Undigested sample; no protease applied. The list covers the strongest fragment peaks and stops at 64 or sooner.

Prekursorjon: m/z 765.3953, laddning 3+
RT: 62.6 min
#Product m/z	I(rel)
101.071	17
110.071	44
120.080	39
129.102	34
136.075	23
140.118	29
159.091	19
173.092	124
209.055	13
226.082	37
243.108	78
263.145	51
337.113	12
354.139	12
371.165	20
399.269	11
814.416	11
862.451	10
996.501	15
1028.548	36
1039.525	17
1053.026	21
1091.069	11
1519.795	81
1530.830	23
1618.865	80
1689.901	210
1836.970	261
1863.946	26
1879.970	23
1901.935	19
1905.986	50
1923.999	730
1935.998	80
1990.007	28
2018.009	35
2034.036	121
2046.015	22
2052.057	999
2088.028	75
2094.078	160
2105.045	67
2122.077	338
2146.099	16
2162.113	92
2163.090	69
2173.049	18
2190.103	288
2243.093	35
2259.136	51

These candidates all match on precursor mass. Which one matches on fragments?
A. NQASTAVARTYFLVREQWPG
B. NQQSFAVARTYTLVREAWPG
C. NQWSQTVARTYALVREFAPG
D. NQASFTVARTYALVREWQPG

The answer is B.

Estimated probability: 99%
Labelled peaks: 101.07 (imm. Q), 120.08 (imm. F), 136.08 (imm. Y), 159.09 (imm. W), 173.09 (y2), 226.08 (b2-NH3), 243.11 (b2), 354.14 (b3-NH3), 371.17 (b3), 814.42 (y7), 1028.55 (y9), 1053.03 (b18-NH3++), 1519.80 (y13), 1618.87 (y14), 1689.90 (y15), 1836.97 (y16), 1905.99 (y17-H2O), 1924.00 (y17), 1936.00 (b17), 2034.04 (y18-H2O), 2052.06 (y18), 2094.08 (a18), 2105.05 (b18-NH3), 2122.08 (b18), 2162.11 (y19-H2O), 2163.09 (y19-NH3)